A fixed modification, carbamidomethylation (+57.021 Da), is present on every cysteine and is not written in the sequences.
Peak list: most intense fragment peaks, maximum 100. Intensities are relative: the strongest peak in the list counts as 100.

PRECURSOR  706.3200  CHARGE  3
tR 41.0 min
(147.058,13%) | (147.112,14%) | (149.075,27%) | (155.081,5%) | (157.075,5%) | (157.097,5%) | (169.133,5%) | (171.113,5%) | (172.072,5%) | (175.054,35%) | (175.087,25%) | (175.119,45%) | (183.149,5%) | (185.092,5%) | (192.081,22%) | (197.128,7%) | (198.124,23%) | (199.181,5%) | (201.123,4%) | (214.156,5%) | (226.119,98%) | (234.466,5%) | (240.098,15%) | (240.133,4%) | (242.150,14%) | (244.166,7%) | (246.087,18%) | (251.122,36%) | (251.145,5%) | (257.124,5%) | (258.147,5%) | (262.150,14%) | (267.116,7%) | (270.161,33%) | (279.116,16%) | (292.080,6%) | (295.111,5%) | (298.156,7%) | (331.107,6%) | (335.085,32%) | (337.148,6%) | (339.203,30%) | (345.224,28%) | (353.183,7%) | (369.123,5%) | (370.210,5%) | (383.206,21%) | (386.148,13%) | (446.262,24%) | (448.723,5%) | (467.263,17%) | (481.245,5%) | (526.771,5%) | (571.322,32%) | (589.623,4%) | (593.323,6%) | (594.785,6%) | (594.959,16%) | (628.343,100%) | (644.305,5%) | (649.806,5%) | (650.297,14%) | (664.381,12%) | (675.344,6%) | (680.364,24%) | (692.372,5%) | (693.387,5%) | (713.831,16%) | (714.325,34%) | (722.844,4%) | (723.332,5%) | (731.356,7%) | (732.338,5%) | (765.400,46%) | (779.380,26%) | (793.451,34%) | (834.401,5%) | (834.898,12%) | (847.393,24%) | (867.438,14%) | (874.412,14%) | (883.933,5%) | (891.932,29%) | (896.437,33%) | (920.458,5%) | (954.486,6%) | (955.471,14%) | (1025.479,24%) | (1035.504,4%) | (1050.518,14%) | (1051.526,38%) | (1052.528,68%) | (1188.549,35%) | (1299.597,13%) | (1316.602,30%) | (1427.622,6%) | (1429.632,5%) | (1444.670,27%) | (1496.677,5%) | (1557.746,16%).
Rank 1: [+43.0058]-MCPQLQQYEMHGPEGLR - 99%
Modified residues: carbamylation on the N-terminus
Chemical formula: C88H137N27O28S3
Theoretical neutral mass: 2115.9289 Da
Precursor error: +4.4 ppm
Organism: Homo sapiens
Neutral mass: 2115.938 Da
Stretches of unproven order: P3-Q4, P13-E14, G15-L16
Fragment assignments:
| m/z | ion |
|---|---|
| 628.343 | y6 |
| 226.119 | internal PQ |
| 765.400 | y7 |
| 175.119 | y1 |
| 1188.549 | y10 |
| 175.054 | b1 |
| 714.325 | y12-NH3++ |
| 896.437 | y8 |
| 571.322 | y5 |
| 335.085 | b2 |
| 1316.602 | y11 |
| 339.203 | internal PQL |
| 891.932 | y15++ |
| 345.224 | y3 |
| 1444.670 | y12 |
| 779.380 | y13++ |
| 1025.479 | y9 |
| 198.124 | internal PQ-CO |
| 383.206 | y7++ |
| 467.263 | internal PQLQ |
| 1557.746 | y13 |
| 594.959 | y15+++ |
| 713.831 | y12-H2O++ |
| 650.297 | y11-NH3++ |
| 242.150 | internal QL |
| 147.058 | a1 |
| 386.148 | internal CPQ |
| 1299.597 | y11-NH3 |
| 834.898 | y14-NH3++ |
| 1427.622 | y12-NH3 |
| 594.785 | y10++ |
| 171.113 | internal GL |
| 214.156 | internal QL-CO |
| 834.401 | y14-H2O++ |
| 448.723 | y8++ |
| 155.081 | internal GP |
| 370.210 | internal QLQ |
| 649.806 | y11-H2O++ |
| 257.124 | internal QQ |
| 722.844 | y12++ |

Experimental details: Material from Homo sapiens was analysed. Conditions of this sample: material: lung tissue; clinical group: lung squamous cell carcinoma tumor; method: label-free LC-MS/MS, Q Exactive, basic reversed-phase fractionation; fraction: bRPLC fraction 04. The digesting enzyme was trypsin. Spectra were acquired by HCD fragmentation.